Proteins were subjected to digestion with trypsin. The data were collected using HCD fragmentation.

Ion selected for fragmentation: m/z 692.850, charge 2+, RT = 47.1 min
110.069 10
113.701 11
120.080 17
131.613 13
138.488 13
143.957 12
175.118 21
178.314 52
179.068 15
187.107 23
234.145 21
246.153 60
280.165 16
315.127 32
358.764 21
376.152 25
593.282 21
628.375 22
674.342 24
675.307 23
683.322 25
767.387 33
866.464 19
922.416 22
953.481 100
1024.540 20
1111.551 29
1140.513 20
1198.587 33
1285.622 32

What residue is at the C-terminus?
It is lysine (K).

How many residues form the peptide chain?
Its length is 14 residues.

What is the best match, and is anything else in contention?
VSSSASVDSAFISK (99%)

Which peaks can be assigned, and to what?
120.080 imm(F), 187.107 b2, 234.145 y2, 767.387 y7, 866.464 y8, 953.481 y9, 1024.540 y10, 1111.551 y11, 1198.587 y12, 1285.622 y13

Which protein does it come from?
Peptidase S9 prolyl oligopeptidase active site domain protein (Rt10032_c20g6304, A0A511KPJ1, Rhodotorula toruloides), residues 390 to 403 (not unique: other genes encoding it, 2).

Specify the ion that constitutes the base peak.
Ion y9 is the peak at m/z 953.481: the last 9 residues (SVDSAFISK), charge 1+.